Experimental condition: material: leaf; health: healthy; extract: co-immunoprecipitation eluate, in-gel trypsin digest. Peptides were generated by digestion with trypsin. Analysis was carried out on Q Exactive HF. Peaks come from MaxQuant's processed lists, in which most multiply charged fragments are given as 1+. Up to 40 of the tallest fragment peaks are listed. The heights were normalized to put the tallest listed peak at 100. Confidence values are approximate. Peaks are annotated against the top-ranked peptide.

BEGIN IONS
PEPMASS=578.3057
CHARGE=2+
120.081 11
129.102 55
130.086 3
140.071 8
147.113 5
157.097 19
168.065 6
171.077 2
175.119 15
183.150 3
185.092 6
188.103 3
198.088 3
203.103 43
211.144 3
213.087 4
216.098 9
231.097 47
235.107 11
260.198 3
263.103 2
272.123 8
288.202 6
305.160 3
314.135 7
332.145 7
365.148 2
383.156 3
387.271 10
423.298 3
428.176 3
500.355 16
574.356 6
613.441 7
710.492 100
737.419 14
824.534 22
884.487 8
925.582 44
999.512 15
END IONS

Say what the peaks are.
147.113: y1, 260.198: y2, 574.356: y5, 737.419: y6, 884.487: y7, 999.512: y8, 157.097: b2, 272.123: b3, 130.086: y1-NH3, 129.102: a2, 365.148: int. YNS, 120.081: Imm-F

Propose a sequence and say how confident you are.
GVDFYNSLIK
Confidence: 99%

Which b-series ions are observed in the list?
b2 and b3.

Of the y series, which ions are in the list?
y1, y2, y5, y6, y7 and y8.

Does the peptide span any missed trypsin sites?
Count: 0.

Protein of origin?
Beta-glucosidase (LOC100822045, I1I8G4), residues 129 to 138.